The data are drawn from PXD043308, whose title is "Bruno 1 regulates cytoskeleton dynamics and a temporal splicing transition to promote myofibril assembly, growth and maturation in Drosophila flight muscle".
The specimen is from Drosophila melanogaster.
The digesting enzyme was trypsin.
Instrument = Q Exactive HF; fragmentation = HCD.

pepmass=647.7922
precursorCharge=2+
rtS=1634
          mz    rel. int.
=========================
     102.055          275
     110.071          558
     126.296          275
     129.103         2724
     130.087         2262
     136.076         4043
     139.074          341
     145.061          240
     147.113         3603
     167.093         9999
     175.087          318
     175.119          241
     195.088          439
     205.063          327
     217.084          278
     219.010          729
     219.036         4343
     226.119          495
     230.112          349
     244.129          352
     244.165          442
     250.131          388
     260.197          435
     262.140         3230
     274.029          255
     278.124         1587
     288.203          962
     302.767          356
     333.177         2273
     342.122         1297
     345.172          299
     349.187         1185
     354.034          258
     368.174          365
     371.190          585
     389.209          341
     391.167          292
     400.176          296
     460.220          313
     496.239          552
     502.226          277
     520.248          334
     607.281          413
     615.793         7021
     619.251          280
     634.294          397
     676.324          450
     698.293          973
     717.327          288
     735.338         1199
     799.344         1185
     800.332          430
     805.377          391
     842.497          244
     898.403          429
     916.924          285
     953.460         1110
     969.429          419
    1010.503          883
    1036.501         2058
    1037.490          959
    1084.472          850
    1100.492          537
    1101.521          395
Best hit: (cam)-HM(ox)ELNTYADK
Chance of being right: 0.45
Competing matches: H(cam)M(ox)ELNTYADK - 0.45
From protein: Probable isocitrate dehydrogenase [NAD] subunit alpha, mitochondrial (Idh3a, Q9VWH4); Residues: 332-341; Organism: Drosophila melanogaster; Measured neutral mass: 1293.570 Da
Ions assigned, taking the likeliest candidate: 147.113 = y1; 262.140 = y2; 333.177 = y3; 496.239 = y4; 953.460 = y8; 1100.492 = y9; 195.088 = b1; 342.122 = b2; 698.293 = b5; 799.344 = b6; 400.176 = b6^2; 129.103 = y1-H2O; 130.087 = y1-NH3; 244.129 = y2-H2O; 1036.501 = y9-CH4SO; 278.124 = b2-CH4SO; 634.294 = b5-CH4SO; 735.338 = b6-CH4SO; 391.167 = b6-H2O^2; 898.403 = b7-CH4SO; 1084.472 = b9-CH4SO; 167.093 = a1; 615.793 = precursor-CH4SO^2; 102.055 = immonium E; 110.071 = immonium H; 136.076 = immonium Y